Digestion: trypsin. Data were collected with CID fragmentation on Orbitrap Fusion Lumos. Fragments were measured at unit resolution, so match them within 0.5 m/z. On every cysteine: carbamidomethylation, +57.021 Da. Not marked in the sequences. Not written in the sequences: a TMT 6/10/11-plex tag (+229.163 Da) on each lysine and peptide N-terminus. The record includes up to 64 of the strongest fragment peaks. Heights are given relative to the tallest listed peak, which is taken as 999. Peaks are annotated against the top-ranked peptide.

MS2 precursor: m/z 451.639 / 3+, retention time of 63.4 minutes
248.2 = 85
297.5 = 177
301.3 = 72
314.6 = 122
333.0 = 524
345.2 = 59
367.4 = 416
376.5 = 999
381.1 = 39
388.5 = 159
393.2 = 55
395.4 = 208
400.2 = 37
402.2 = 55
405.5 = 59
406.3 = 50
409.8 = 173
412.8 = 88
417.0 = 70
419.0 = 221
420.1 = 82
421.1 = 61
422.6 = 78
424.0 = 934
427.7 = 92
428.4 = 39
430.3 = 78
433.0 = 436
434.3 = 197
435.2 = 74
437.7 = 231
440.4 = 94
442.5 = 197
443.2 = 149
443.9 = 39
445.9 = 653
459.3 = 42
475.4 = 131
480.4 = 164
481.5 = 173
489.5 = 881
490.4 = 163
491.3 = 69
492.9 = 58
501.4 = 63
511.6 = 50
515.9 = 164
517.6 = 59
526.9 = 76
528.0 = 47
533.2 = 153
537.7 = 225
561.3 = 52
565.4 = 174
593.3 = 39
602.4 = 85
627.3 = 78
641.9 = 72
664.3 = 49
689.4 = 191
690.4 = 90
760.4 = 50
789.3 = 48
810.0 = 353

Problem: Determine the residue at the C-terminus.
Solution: That is lysine (K).

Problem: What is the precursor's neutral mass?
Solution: By the relation M = (m/z − 1.00728) × 3, M is 1351.895 Da.

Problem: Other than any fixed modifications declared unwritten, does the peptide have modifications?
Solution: No modifications to list.

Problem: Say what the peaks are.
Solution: 602.4 (y3), 689.4 (y4), 437.7 (y6(2+)), 480.4 (b2), 297.5 (b3(2+)), 333.0 (b4(2+)), 433.0 (b6(2+)), 367.4 (b5-H2O(2+)), 424.0 (b6-H2O(2+)), 565.4 (a3), 376.5 (y1 or b5(2+)), 489.5 (y2 or b7(2+)), 445.9 (precursor-H2O(3+)), 690.4 (y4 iso1)

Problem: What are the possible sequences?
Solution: LHLASLIK - fairly high

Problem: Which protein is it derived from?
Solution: Aldehyde dehydrogenase 1A1 (Aldh1a1, P24549), residues 203 to 210.

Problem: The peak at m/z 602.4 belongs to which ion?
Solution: m/z 602.4 is due to y3, that is, the last 3 residues (LIK), charge 1+.

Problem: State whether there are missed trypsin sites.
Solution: None present.